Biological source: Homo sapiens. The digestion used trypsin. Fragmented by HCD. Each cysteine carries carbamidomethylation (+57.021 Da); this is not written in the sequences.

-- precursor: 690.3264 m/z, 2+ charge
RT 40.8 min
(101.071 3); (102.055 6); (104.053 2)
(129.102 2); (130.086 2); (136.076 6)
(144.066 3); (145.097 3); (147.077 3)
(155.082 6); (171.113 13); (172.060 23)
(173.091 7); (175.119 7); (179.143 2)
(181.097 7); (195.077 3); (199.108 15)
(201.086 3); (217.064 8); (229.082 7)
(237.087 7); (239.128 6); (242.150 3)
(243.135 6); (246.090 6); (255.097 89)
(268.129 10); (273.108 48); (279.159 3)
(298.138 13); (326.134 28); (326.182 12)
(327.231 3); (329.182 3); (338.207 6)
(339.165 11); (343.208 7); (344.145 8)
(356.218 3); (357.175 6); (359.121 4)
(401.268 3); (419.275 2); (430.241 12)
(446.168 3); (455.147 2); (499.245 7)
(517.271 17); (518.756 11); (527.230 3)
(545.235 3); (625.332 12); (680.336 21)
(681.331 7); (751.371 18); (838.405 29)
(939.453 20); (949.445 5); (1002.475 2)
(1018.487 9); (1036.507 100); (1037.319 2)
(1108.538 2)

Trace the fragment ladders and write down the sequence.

In neutral form, the 2+ precursor at m/z 690.3264 has a mass of 1378.638 Da.

The y ladder begins at 19.018 (water plus a proton) and is read from the C-terminus:
y1 175.119: +156.101 = R
y3 343.208: +168.089 = a gap that fits A + P (order open)
y4 430.241: +87.033 = S
y5 517.271: +87.030 = S
y6 680.336: +163.065 = Y
y7 751.371: +71.035 = A
y8 838.405: +87.034 = S
y9 939.453: +101.048 = T
y10 1036.507: +97.054 = P
How far from the last y ion to MH+? 343.14 = an unresolved gap

From the N-terminus, the b series, with one proton (1.007) as its origin:
b 172.060: +171.053 = a gap that fits G + N (order open)
b 273.108: +101.048 = T
b 344.145: +71.037 = A

Together the steps give [gap 171.053]TAPTSAYSS[gap 168.089]R, with each open stretch written as its mass.

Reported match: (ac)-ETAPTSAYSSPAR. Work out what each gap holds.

171.053: (ac)-E, 171.053 by calculation
168.089: PA, 168.090 by calculation
Total: 1378.636 Da calculated, 1378.638 Da from the precursor.

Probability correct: 99%
Assignments:
- immonium E, 102.055
- immonium Y, 136.076
- a1, 144.066
- int(TA-CO), 145.097
- int(TA-H2O), 155.082
- int(PT-CO), 171.113
- b1, 172.060
- int(TA), 173.091
- y1, 175.119
- int(PT-H2O), 181.097
- int(PT), 199.108
- b2-H2O, 255.097
- b2, 273.108
- b3-H2O, 326.134
- y3-NH3, 326.182
- y3, 343.208
- b3, 344.145
- int(APTS), 357.175
- y4, 430.241
- y5, 517.271
- y10^2, 518.756
- y6, 680.336
- y7, 751.371
- y8, 838.405
- y9, 939.453
- y10-H2O, 1018.487
- y10, 1036.507